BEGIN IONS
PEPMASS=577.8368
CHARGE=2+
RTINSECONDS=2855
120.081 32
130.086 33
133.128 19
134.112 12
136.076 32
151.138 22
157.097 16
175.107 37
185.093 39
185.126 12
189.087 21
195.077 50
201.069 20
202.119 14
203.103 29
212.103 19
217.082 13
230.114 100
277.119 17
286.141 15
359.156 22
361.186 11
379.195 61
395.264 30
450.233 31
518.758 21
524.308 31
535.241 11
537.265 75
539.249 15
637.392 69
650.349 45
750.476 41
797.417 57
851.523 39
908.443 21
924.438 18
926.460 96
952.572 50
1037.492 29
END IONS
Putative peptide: TTTTLIEPIR(+10)
Chance of being right: 0.99
Mods: a heavy SILAC label on R10
Calculated mass: 1153.6582 Da
Matched intensity: 30%
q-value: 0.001
Taxon: Homo sapiens
Neutral mass: 1153.659 Da
Residues whose order the peaks leave open: P8-I9
Identified fragments: 175.107 a2+; 185.093 b2-H2O+; 185.126 y1+; 203.103 b2+; 286.141 b3-H2O+; 395.264 y3+; 524.308 y4+; 637.392 y5+; 750.476 y6+; 851.523 y7+; 952.572 y8+

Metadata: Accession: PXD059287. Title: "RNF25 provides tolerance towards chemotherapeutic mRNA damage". Material from Homo sapiens was analysed. Conditions of this sample: strain: HAP1; material: cells; dose: 5 µM; time: 4 hours; extract: diGly (ubiquitin remnant) peptide enrichment. Peptides were generated by digestion with trypsin. The instrument in this experiment was Q Exactive Plus; ions were fragmented by HCD.